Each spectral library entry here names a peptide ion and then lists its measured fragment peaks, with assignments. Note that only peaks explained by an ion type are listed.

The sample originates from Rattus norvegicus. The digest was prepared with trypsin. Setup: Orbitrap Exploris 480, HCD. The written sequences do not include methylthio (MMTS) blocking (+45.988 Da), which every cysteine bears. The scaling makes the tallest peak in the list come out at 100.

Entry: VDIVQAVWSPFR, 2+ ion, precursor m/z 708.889
120.081: 10 F immonium
159.091: 12 W immonium
175.119: 9 y1
185.165: 8 int IV-CO
187.108: 4 a2
200.103: 4 int QA
201.123: 7 int DI-CO
213.161: 6 int IV
215.103: 20 b2
228.135: 11 int VQ
229.119: 6 int DI
274.121: 3 int WS
299.173: 9 int VQA
300.194: 7 a3
328.187: 62 b3
341.219: 4 int IVQ
398.240: 3 int VQAV
402.215: 6 y3-NH3
412.257: 4 int IVQA
419.241: 20 y3
427.255: 13 b4
456.248: 5 int DIVQ
486.753: 5 y8-H2O 2+
489.248: 4 y4-NH3
506.272: 35 y4
555.319: 6 b5
626.353: 14 b6
692.351: 63 y5
725.422: 4 b7
791.419: 51 y6
862.457: 77 y7
972.511: 4 y8-H2O
973.488: 13 y8-NH3
990.516: 100 y8
1072.557: 3 y9-NH3
1089.585: 39 y9
1202.671: 6 y10
1317.701: 4 y11
Est. probability: 99%

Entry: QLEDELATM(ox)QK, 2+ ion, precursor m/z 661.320
129.102: 27 y1-H2O
130.087: 8 y1-NH3
147.113: 22 y1
214.155: 55 a2
224.139: 13 b2-H2O
225.123: 25 b2-NH3
227.067: 10 int ED-H2O
242.150: 26 b2
245.077: 35 int ED
258.141: 13 y2-NH3
275.171: 13 y2
353.183: 7 b3-H2O
354.163: 13 b3-NH3
356.111: 7 int EDE-H2O
371.193: 9 b3
374.121: 9 int EDE
422.206: 18 y3
459.258: 8 y4-CH4SO
468.207: 12 b4-H2O
469.191: 22 b4-NH3
523.253: 37 y4
594.292: 60 y5
598.238: 19 b5-NH3
643.376: 13 y6-CH4SO
652.313: 100 p-H2O 2+
707.376: 37 y6
772.421: 8 y7-CH4SO
781.379: 7 b7-H2O
836.421: 19 y7
887.444: 14 y8-CH4SO
951.444: 25 y8
1016.488: 21 y9-CH4SO
1080.488: 50 y9
Est. probability: 99%